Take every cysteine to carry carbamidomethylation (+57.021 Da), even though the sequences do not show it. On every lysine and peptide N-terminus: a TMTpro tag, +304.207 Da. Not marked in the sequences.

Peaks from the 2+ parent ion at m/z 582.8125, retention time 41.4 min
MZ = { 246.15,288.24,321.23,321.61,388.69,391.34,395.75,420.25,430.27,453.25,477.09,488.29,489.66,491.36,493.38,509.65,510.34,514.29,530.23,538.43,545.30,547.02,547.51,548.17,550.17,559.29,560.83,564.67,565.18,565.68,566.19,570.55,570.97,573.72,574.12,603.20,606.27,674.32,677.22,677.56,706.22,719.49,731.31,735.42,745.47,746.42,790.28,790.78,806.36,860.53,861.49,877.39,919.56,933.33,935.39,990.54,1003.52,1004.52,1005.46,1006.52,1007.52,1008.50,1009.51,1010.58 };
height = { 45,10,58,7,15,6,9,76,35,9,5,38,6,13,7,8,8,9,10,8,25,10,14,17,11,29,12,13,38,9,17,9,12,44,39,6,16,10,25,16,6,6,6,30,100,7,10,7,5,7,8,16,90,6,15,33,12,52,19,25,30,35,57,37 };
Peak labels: 288.24 is y2, 420.25 is b1, 488.29 is y4, 491.36 is b2, 573.72 is precursor-H2O²⁺, 603.20 is y5, 674.32 is y6, 677.22 is b4, 745.47 is y7, 746.42 is y7 13C, 806.36 is b5, 877.39 is b6, 990.54 is b7
Ranking: {"DAADEALR": 0.99}
PTMs: only the fixed ones
Chemical formula: C42[13C]7H82N12[15N]2O18
Explained intensity: 28%
Bonds covered: 7 of 7
Source protein: Adenine deaminase (KY5_2662c, A0A291Q7C1)
Position in protein: 313-320

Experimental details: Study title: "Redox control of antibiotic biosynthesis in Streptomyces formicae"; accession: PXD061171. The sample analysed here came from Streptomyces formicae. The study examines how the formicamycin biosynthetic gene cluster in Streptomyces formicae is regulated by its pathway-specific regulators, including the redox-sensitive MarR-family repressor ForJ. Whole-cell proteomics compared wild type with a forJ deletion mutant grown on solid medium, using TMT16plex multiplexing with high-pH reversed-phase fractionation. Sample details: material: whole-cell biomass; medium: SFM agar; time: 5 days growth. Enzymatic digestion was performed using trypsin. Fragmentation: CID; instrument: Orbitrap Eclipse. The fragment scans are low resolution (about ±0.5 m/z).